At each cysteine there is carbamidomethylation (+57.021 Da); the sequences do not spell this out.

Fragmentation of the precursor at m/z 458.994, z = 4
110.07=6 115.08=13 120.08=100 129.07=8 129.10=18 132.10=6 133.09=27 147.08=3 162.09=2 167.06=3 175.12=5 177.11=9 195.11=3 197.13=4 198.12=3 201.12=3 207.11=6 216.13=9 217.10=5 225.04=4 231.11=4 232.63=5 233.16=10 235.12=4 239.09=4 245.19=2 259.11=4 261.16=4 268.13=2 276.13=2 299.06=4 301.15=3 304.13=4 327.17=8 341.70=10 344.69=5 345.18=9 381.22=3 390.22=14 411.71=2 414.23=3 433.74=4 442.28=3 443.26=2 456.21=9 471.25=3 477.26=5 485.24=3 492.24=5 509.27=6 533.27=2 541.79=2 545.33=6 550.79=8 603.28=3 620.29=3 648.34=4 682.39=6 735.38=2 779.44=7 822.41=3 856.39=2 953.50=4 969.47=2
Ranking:
#1 SKEFQLFSSPHGKDLL [firm, 99%]
Molecular formula: C84H129N21O25 | Calculated mass: 1831.9468 Da | Cleavages seen: 11 of 15 | Species: Homo sapiens | Order not fixed by the main ion series: S1-K2, Q5-L6, G12-D14
Peak identities:
y1: 132.10
y2: 245.19
y5: 545.33
y6: 682.39
y6²⁺: 341.70
y7: 779.44
y7²⁺: 390.22
y8²⁺: 433.74
y9: 953.50
y9²⁺: 477.26
y10²⁺: 550.79
b2: 216.13
b3: 345.18
b4: 492.24
y7-H2O²⁺: 381.22
y10-H2O²⁺: 541.79
b2-H2O: 198.12
b3-H2O: 327.17
b5-NH3: 603.28
int LF-CO: 233.16
int PH: 235.12
int LF: 261.16
int GKD: 301.15
int GKDL: 414.23
int KEFQ: 533.27
int PHGKDL: 648.34
immonium H: 110.07
immonium F: 120.08

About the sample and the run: This sample is of Homo sapiens origin. Experimental condition: material: urine; clinical group: healthy; extract: protein fraction (ultrafiltration retentate, digested); fraction: fraction 7-9; method: LC-MS/MS, Q Exactive. The peptide ions were fragmented by HCD.